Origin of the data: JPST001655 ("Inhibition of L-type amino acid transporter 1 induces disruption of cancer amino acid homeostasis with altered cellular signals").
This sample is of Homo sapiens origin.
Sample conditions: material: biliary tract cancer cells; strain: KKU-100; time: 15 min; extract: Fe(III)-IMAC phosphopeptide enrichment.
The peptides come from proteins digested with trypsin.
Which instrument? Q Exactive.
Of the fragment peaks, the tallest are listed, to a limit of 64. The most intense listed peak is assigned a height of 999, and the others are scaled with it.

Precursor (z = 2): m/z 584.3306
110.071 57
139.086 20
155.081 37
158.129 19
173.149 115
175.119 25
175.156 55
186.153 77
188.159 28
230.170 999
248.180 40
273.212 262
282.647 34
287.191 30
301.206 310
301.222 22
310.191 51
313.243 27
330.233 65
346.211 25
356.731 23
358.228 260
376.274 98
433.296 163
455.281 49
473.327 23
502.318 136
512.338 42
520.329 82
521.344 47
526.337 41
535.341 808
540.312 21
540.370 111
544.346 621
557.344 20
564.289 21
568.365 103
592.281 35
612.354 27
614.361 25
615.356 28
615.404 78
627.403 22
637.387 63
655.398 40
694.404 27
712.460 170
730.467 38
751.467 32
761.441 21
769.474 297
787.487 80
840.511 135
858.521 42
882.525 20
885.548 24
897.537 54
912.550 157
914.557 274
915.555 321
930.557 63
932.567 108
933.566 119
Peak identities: 155.081 is int GP, 230.170 is cleaved tag, 273.212 is a1, 301.206 is b1, 330.233 is a2, 356.731 is y5-H3PO4 2+, 358.228 is b2, 376.274 is y1, 433.296 is y2, 455.281 is b3, 502.318 is y3-H3PO4, 535.341 is prec-H3PO4 2+, 540.370 is a4, 568.365 is b4, 615.404 is y4-H3PO4, 637.387 is b5-H3PO4, 694.404 is b6-H3PO4, 712.460 is y5-H3PO4, 769.474 is y6-H3PO4
Top candidate: [TMT6plex]-AGPLS[Phospho]GK[TMT6plex] - very strong, 99%
Molecular formula: C43[13C]8H89N10[15N]2O16P
Precursor error: +0.0 ppm
Backbone bonds with an ion: 6 of 6
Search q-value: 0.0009
Source protein: Probable ATP-dependent RNA helicase DDX5 (DDX5, P17844)
Residues: 26-32
Neutral mass: 1166.647 Da